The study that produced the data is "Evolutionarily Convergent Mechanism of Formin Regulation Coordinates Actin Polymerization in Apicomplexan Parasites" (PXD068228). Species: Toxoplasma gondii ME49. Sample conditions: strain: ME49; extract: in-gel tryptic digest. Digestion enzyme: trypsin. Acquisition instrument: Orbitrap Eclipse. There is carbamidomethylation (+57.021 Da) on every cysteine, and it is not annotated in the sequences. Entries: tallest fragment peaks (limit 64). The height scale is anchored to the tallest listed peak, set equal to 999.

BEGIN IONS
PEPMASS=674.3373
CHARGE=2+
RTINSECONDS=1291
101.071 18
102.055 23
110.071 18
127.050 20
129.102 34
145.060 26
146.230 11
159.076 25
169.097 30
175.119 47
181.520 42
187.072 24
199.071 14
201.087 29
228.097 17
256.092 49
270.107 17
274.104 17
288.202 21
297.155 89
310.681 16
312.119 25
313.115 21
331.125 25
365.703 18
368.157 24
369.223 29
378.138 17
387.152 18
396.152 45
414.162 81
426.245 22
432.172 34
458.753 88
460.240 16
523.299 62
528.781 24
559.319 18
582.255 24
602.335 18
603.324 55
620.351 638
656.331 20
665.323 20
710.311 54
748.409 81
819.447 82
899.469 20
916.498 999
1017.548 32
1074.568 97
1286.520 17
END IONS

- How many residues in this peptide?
  It contains 14 residues.

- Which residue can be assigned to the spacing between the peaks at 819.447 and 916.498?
  Observed 97.051, residue mass 97.053, matched to proline (P).

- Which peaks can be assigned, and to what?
  y1 +R = 175.119, y3 +PP = 369.223, y4 +G = 426.245, y5 +P = 523.299, y6 +P = 620.351, y7 +Q = 748.409, y8 +A = 819.447, y9 +P = 916.498, y9^2 = 458.753, y10 +T = 1017.548, y11 +G = 1074.568, b2 +GS = 145.060, b3 +E = 274.104, b4 +G = 331.125, b5 +T = 432.172, y6-17 = 603.324, y9-17 = 899.469, y11-18^2 = 528.781, b2-18 = 127.050, b3-18 = 256.092, b4-18 = 313.115, b5-18 = 414.162, b7-18 = 582.255, b8-18 = 710.311, int GT = 159.076, int PA = 169.097, int EG = 187.072, int PAQ = 297.155, imm(Q) = 101.071, imm(E) = 102.055

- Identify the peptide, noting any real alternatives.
  GSEGTPAQPPGPPR, secure

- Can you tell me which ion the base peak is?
  The peak at m/z 916.498 is assigned to y9, which represents the last 9 residues (PAQPPGPPR), charge 1+.

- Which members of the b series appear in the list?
  b2, b3, b4 and b5.